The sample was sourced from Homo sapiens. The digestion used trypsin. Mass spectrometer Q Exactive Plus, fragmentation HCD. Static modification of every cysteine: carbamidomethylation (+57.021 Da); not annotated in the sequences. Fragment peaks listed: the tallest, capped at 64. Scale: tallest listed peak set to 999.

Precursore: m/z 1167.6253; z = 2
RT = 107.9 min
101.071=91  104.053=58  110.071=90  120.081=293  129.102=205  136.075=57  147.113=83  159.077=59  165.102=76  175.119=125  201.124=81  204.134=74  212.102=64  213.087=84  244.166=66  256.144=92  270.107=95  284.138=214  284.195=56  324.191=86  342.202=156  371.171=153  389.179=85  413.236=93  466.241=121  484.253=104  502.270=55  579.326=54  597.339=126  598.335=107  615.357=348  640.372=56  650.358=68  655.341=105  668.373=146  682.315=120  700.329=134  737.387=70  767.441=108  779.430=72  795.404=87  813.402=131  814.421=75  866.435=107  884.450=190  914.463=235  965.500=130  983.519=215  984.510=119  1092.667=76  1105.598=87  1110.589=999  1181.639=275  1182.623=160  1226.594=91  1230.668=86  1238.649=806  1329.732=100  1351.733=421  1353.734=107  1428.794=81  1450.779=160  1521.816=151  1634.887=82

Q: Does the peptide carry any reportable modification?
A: The answer is no.

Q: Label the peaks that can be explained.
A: y1 +R (175.119), y4 +QAQ (502.270), y5 +L (615.357), y8 +PSD (914.463), y10 +PV (1110.589), y11 +A (1181.639), y12 +G (1238.649), y13 +L (1351.733), b6 (700.329), b8 +LA (884.450), b9 +V (983.519), y5-NH3 (598.335), b6-H2O (682.315), b7-H2O (795.404), b8-H2O (866.435), b9-H2O (965.500), int. SL (201.124), int. DP (213.087), int. PW-CO (256.144), int. PW (284.138), int. LAV (284.195), int. PWS (371.171), int. PWSL (484.253), int. PWSLL (597.339), int. PWSLLA (668.373), Imm-Q (101.071)

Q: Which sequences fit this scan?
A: TDPWSLLAVLGAPVPSDLQAQR (confidence 99%)